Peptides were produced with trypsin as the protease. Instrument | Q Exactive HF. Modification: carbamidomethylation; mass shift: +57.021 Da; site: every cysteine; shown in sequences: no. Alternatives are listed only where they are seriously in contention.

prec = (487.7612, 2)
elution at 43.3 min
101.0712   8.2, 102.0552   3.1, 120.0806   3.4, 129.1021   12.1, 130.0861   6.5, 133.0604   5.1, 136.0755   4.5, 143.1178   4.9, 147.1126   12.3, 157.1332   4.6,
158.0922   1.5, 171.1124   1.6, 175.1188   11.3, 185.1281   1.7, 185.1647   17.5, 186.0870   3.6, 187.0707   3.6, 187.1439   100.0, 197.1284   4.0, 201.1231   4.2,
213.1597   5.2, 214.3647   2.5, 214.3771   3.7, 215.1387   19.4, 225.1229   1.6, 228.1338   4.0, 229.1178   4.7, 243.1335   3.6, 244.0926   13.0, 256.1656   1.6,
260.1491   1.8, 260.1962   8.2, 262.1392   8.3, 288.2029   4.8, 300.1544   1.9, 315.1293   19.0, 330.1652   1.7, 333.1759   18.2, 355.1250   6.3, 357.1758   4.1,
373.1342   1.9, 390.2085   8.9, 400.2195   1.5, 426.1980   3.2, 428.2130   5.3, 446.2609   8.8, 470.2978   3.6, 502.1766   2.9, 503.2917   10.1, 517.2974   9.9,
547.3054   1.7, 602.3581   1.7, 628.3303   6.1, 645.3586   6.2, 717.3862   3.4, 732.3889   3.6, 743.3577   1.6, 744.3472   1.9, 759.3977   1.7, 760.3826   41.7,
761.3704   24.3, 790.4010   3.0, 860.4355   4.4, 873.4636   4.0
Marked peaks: y1 +K 147.11; y2 +D 262.14; y3 +A 333.18; y4 +I 446.26; y5 +A 517.30; y6 +Q 645.36; y7 +D 760.38; y8 +L 873.46; b2 +TL 215.14; b3 +D 330.17; y1-H2O 129.10; y1-NH3 130.09; y6-NH3 628.33; y7-NH3 743.36; b2-H2O 197.13; a2 187.14; int AI-CO 157.13; int AI 185.13; int AD 187.07; int LD-CO 201.12; int LD 229.12; int DQ 244.09; int AIA 256.17; int IAD 300.15; int DQA 315.13; int LDQ 357.18; int LDQA 428.21; Q immonium 101.07
What it could be:
* TLDQAIADK | very strong, 99%
Chemical formula: C41H71N11O16
Theoretical neutral mass: 973.5080 Da
Share of listed intensity explained: 65%
From protein: Mucin-4 (MUC4, A0A2B4RR96)
Organism: Stylophora pistillata
Measured neutral mass: 973.508 Da